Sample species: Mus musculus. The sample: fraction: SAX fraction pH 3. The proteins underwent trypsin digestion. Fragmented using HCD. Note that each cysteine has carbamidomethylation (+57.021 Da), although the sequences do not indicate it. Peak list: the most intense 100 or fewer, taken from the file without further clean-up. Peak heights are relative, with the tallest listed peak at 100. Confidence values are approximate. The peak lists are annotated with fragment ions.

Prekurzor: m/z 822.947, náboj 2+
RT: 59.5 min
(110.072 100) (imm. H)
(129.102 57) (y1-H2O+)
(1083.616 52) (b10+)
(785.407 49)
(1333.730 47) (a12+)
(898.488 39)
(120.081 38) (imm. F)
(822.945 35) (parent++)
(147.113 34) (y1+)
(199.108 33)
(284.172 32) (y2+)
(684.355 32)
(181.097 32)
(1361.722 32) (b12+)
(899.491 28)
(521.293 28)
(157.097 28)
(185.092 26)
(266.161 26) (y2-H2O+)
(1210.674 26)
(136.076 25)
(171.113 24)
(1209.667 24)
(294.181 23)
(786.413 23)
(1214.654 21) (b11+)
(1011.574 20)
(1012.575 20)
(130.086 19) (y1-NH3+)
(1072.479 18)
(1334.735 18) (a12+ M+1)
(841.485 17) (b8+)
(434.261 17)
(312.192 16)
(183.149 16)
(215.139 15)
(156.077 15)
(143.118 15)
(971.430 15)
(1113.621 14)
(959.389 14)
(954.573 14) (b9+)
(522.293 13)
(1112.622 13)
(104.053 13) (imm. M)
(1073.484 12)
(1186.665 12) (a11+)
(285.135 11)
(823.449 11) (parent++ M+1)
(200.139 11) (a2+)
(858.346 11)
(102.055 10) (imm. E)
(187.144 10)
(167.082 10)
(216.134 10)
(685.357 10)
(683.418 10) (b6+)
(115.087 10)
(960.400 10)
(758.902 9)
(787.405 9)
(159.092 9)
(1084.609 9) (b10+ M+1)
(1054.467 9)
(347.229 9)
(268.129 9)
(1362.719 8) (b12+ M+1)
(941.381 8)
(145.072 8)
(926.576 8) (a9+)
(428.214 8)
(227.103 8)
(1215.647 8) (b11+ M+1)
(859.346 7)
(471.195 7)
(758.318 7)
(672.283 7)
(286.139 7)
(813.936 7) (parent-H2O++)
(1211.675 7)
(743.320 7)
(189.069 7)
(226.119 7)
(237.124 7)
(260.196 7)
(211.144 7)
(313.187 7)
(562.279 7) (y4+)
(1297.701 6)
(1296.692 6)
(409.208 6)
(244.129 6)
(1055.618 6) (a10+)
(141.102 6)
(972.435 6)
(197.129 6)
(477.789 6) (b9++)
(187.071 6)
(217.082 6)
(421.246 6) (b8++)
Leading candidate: NIRTVVTGIEMFHK (98%)
Cleavages seen: 7 of 13; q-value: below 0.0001; Organism: Mus musculus; Neutral mass: 1643.879 Da